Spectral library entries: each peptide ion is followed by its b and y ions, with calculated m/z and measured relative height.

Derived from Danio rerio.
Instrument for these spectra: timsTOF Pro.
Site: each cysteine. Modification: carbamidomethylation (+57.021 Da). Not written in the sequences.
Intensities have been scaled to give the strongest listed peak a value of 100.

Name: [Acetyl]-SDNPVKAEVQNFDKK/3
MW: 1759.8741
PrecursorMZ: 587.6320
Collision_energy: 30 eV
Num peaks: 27
275.208 96 y2
326.177 53 y5^2
342.172 30 b6^2
359.120 43 b3
390.206 48 y6^2
390.235 36 y3
439.740 74 y7^2
456.173 73 b4
504.261 23 y8^2
537.303 19 y4
539.780 25 y9^2
555.241 8 b5
603.828 100 y10^2
651.346 30 y5
653.362 37 y11^2
701.888 62 y12^2
754.373 9 b7
758.910 42 y13^2
779.405 76 y6
816.423 46 y14^2
878.473 17 y7
883.416 29 b8
982.484 68 b9
1007.516 36 y8
1078.553 55 y9
1206.648 8 y10
1305.716 8 y11

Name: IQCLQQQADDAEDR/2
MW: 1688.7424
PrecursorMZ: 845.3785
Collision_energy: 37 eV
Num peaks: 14
242.150 50 b2
290.146 29 y2
402.181 76 b3
419.188 38 y3
490.226 100 y4
515.265 80 b4
605.253 56 y5
643.323 39 b5
720.279 74 y6
771.382 33 b6
791.317 33 y7
899.440 18 b7
919.375 23 y8
1047.434 14 y9

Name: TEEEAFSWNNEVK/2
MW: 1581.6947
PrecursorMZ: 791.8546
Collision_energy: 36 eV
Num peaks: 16
246.181 59 y2
360.140 57 b3
489.183 63 b4
489.267 70 y4
560.220 68 b5
603.310 88 y5
707.288 100 b6
789.389 91 y6
794.320 20 b7
876.421 63 y7
980.400 24 b8
1023.489 27 y8
1094.443 48 b9
1094.526 57 y9
1223.569 22 y10
1352.612 27 y11

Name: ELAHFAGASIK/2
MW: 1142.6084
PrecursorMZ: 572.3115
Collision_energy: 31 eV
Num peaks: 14
243.134 86 b2
347.229 19 y3
451.230 50 b4
475.287 100 y5
546.325 62 y6
598.298 27 b5
669.336 41 b6
693.393 62 y7
726.357 44 b7
797.394 56 b8
830.452 30 y8
884.426 67 b9
901.489 26 y9
997.510 35 b10

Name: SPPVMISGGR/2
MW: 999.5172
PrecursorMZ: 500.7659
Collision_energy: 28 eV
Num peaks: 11
282.145 9 b3
289.162 13 y3
376.194 25 y4
381.213 14 b4
489.278 48 y5
512.254 8 b5
620.318 100 y6
625.338 5 b6
712.370 20 b7
719.387 43 y7
816.440 95 y8

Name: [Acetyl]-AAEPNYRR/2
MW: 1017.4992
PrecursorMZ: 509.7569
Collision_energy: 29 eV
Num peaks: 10
314.135 100 b3
331.220 51 y2
411.187 39 b4
494.283 32 y3
608.326 28 y4
688.294 15 b6
705.379 28 y5
834.422 39 y6
844.395 52 b7
905.459 57 y7

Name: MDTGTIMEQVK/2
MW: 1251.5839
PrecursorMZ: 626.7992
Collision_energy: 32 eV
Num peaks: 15
246.181 20 y2
247.075 71 b2
348.122 77 b3
374.240 47 y3
405.144 13 b4
503.282 100 y4
506.192 20 b5
619.276 7 b6
634.323 28 y5
747.407 36 y6
848.455 43 y7
905.476 9 y8
1006.524 15 y9
1106.486 7 b10
1121.551 18 y10

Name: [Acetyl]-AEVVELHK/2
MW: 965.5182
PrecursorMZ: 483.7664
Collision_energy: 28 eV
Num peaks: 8
284.172 42 y2
342.166 49 b3
397.256 44 y3
441.234 27 b4
526.298 32 y4
625.367 100 y5
724.435 71 y6
853.478 49 y7

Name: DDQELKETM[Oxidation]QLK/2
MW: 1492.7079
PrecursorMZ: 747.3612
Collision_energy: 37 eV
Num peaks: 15
260.197 30 y2
359.120 48 b3
388.255 49 y3
488.162 100 b4
535.291 16 y4
601.246 16 b5
636.339 24 y5
765.381 30 y6
858.384 23 b7
893.476 23 y7
959.432 10 b8
1006.560 5 y8
1106.467 11 b9
1135.603 18 y9
1234.526 13 b10